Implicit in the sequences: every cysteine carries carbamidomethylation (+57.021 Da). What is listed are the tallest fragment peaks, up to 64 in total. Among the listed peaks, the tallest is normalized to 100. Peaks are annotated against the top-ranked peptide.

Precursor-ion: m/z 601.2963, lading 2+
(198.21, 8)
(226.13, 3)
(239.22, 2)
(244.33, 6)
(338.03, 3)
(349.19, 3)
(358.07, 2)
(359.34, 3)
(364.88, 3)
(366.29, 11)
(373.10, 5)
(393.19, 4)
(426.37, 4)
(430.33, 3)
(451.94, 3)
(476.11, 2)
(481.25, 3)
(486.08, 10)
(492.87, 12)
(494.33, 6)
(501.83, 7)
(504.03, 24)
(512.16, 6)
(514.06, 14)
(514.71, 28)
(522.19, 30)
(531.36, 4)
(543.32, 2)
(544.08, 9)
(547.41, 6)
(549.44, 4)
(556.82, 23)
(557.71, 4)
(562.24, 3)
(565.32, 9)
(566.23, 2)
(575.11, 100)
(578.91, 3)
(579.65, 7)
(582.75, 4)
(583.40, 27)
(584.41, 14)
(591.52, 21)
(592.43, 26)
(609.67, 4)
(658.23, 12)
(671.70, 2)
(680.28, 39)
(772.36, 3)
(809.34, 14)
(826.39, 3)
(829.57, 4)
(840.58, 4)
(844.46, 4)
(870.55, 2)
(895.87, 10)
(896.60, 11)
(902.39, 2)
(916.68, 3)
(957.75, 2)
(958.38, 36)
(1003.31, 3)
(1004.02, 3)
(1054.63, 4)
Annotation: 226.13: y2-H2O | 358.07: y3 | 393.19: b4 | 504.03: b5-H2O | 512.16: y5 | 522.19: b5 | 556.82: y11-H2O++ | 592.43: precursor-H2O++ | 680.28: y7 | 809.34: y8 | 826.39: b9-H2O | 844.46: b9 | 896.60: y9 | 958.38: b10
Proposed peptides:
1) ASFSEAPPGNPK, probability 0.99
Modifications: none; Chemical formula: C53H80N14O18; Calculated mass: 1200.5775 Da; Precursor mass error: +0.5 ppm; Share of listed intensity explained: 35%; Bond coverage: 6 of 11; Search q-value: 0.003; Residues the ladder does not order: A1-F3, A6-P7, P8-G9, P11-K12

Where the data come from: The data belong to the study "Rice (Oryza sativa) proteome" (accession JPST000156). Sample organism: Oryza sativa. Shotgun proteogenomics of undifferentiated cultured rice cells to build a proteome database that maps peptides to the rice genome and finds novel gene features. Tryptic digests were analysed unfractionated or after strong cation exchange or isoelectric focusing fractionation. Proteolysis: trypsin. Recorded on LTQ Orbitrap. Fragments were measured at unit resolution, so match them within 0.5 m/z.